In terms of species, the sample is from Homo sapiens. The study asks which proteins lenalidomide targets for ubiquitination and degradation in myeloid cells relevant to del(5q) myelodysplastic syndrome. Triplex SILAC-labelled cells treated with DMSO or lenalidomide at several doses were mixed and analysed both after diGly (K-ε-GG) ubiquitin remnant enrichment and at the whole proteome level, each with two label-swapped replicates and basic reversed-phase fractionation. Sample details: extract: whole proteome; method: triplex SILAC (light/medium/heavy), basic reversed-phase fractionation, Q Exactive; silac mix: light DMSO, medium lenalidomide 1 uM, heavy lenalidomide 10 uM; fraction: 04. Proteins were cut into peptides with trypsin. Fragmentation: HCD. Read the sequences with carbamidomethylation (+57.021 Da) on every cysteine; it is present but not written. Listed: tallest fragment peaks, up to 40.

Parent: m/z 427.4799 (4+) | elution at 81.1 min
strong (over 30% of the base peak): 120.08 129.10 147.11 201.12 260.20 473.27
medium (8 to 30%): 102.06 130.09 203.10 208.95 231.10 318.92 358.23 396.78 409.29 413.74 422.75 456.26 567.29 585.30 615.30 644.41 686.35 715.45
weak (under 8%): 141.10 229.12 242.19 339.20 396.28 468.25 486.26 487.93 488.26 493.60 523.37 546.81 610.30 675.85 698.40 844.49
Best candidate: DLKEEFTEALRDLK [0.99]
Modified residues: none
Chemical formula: C75H123N19O26
Explained intensity: 80%
From protein: Tripeptidyl-peptidase 2 (TPP2, P29144)
Position in protein: 1016-1029
Organism: Homo sapiens
Observed mass: 1705.890 Da
Interpreted peaks: 120.08 -> Imm-F, 201.12 -> a2+, 129.10 -> y1-H2O+, 260.20 -> y2+, 147.11 -> y1+, 473.27 -> y8++, 615.30 -> b5+, 715.45 -> y6+, 130.09 -> y1-NH3+, 456.26 -> internal ALRD, 203.10 -> internal TE-CO, 102.06 -> Imm-E, 422.75 -> y7++, 413.74 -> y7-H2O++, 231.10 -> internal TE, 644.41 -> y5+, 358.23 -> y6++, 844.49 -> y7+, 242.19 -> y2-H2O+, 493.60 -> y12+++, 468.25 -> b4-H2O+, 546.81 -> y9++, 486.26 -> b4+, 675.85 -> y11++, 229.12 -> b2+, 339.20 -> b3-H2O+